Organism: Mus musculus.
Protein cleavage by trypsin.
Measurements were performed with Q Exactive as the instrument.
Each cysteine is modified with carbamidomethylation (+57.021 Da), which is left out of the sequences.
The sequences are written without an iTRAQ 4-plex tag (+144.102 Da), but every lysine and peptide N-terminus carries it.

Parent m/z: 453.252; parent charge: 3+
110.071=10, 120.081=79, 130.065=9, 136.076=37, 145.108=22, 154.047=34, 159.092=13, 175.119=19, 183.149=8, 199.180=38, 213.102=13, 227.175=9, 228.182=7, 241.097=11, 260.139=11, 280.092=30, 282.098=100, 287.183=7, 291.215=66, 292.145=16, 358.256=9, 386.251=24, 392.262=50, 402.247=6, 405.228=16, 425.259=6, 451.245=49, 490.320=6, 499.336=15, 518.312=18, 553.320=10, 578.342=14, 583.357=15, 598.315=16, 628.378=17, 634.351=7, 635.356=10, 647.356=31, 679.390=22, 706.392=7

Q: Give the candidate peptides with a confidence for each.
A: M[Oxidation]LLELFCK
Confidence: 99%

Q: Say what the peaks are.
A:
* 120.081 = F immonium
* 145.108 = whole tag
* 291.215 = y1
* 292.145 = b1
* 405.228 = b2
* 451.245 = y2
* 490.320 = a3
* 518.312 = b3
* 583.357 = b4-CH4SO
* 598.315 = y3
* 647.356 = b4

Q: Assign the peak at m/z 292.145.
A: Ion: b1. m/z: 292.145. Corresponds to the first residue (M), charge 1+.

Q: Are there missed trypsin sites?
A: There are none.